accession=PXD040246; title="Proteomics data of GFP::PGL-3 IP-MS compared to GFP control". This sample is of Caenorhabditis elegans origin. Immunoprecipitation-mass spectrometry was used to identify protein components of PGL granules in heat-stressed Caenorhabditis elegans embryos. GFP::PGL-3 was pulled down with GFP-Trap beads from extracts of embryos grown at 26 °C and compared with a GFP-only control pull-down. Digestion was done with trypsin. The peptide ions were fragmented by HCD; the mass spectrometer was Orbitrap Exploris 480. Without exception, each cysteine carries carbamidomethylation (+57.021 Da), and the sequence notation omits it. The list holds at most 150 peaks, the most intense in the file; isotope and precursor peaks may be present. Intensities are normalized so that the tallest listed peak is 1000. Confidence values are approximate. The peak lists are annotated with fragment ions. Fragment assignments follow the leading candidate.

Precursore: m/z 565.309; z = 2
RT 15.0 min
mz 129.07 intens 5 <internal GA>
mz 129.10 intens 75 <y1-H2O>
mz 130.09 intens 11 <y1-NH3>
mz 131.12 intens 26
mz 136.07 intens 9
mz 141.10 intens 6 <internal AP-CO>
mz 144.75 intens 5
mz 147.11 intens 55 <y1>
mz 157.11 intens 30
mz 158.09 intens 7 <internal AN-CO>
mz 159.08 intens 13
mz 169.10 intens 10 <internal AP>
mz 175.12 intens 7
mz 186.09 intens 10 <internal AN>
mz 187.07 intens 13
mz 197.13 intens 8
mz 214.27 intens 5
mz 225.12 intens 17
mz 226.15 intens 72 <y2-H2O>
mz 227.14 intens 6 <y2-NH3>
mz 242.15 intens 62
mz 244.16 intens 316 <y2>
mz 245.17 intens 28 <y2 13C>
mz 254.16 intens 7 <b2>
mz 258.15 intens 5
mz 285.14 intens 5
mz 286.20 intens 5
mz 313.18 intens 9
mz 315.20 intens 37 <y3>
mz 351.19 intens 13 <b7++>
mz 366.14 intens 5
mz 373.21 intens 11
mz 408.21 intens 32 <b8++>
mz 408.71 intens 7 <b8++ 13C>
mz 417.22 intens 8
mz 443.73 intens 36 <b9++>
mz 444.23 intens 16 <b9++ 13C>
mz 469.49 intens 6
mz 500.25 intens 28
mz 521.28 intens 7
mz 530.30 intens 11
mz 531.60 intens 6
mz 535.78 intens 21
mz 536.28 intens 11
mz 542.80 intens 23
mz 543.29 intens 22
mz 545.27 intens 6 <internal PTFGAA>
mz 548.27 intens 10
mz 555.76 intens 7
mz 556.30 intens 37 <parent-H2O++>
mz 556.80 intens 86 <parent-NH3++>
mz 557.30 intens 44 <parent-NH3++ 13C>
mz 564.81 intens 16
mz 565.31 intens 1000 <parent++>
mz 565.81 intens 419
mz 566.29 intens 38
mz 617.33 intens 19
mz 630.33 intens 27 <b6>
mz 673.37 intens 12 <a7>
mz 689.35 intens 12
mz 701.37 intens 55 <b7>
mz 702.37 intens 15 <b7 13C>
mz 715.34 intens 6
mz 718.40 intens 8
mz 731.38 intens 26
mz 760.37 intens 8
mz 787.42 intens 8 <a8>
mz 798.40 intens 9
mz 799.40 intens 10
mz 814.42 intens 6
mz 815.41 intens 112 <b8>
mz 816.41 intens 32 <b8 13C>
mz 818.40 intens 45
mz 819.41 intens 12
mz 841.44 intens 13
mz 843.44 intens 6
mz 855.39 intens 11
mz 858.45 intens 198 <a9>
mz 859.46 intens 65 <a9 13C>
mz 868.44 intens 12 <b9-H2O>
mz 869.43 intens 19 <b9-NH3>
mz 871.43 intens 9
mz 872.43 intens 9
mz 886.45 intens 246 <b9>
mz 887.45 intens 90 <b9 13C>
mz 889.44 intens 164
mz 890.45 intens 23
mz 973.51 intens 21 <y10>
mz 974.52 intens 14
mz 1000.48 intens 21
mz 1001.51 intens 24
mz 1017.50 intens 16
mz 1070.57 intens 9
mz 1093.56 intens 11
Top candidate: RPTFGAANAPK
Conf.: 0.99
Modified residues: none | Chemical formula: C50H80N16O14 | Intensity explained: 68% | Backbone bonds with an ion: 7 of 10 | Protein match: Nuclear pore complex protein 5 (npp-5, Q19131) | Protein's organism: Caenorhabditis elegans | Order not shown by the fragments: T3-A6